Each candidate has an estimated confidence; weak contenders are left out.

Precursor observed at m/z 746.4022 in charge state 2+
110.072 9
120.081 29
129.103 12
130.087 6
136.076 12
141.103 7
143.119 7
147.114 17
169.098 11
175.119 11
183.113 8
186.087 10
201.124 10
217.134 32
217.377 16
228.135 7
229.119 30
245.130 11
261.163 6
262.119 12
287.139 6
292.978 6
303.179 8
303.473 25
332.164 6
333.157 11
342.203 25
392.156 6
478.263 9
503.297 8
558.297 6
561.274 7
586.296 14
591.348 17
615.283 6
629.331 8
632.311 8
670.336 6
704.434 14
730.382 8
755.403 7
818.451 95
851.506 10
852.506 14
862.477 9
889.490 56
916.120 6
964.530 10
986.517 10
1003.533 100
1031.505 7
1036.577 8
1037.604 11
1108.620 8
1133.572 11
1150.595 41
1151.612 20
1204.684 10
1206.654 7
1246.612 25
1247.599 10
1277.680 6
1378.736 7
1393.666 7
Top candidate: LDLFNAAPFTVQR, very high
Precursor mass error: +1.1 ppm
Bonds covered: 8 of 12
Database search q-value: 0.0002
Organism: Drosophila melanogaster
Observed mass: 1490.790 Da
Residues the ladder does not order: L1-D2, A7-F9, T10-V11
Fragment annotation: 175.119 is y1 | 303.179 is y2 | 503.297 is y4 | 818.451 is y7 | 889.490 is y8 | 1003.533 is y9 | 1150.595 is y10 | 229.119 is b2 | 342.203 is b3 | 730.382 is y6-NH3 | 986.517 is y9-NH3 | 1133.572 is y10-NH3 | 201.124 is a2 | 141.103 is int AP-CO | 169.098 is int AP | 186.087 is int NA | 217.134 is int PF-CO | 228.135 is int VQ | 245.130 is int PF | 261.163 is int LF | 262.119 is int FN | 333.157 is int FNA | 120.081 is imm F

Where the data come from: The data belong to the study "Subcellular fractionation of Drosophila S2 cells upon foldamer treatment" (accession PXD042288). Species: Drosophila melanogaster. The sample: material: cultured cells; medium: Schneider's Drosophila medium; time: 48 h. For digestion, trypsin was used. Instrument = Q Exactive HF; fragmentation = HCD.